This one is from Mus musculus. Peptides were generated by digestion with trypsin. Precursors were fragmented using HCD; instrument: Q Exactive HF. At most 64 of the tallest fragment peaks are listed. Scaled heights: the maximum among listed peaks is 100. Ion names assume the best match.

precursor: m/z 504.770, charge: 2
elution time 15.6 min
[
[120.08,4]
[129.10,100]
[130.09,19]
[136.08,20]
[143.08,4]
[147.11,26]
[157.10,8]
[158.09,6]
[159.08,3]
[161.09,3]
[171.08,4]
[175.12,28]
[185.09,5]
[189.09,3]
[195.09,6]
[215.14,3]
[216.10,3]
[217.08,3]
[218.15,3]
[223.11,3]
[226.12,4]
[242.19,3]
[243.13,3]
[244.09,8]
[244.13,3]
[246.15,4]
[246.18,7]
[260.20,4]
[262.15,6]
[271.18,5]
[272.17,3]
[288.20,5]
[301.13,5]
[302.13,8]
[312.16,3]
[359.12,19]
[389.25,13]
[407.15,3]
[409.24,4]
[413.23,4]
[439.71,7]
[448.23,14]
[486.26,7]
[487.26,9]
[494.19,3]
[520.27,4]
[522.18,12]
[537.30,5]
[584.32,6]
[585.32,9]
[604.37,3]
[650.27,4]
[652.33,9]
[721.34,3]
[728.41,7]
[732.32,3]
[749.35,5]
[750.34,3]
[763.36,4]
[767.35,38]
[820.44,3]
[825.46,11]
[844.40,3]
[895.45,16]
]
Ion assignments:
- y1-H2O, 129.10
- y1-NH3, 130.09
- immonium Y, 136.08
- y1, 147.11
- b2, 242.19
- y2, 246.18
- internal DDQ, 359.12
- y3, 409.24
- y7-NH3^2+, 439.71
- y7^2+, 448.23
- y4-NH3, 520.27
- internal DDQY, 522.18
- y4, 537.30
- y5, 652.33
- y6-H2O, 749.35
- b6, 763.36
- y6, 767.35
- y7, 895.45
Sequences that fit:
- IKDDQYVK (confidence 99%)
PTMs: none
Calculated mass: 1007.5288 Da
Matched intensity: 56%
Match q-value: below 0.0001
Order not fixed by the main ion series: none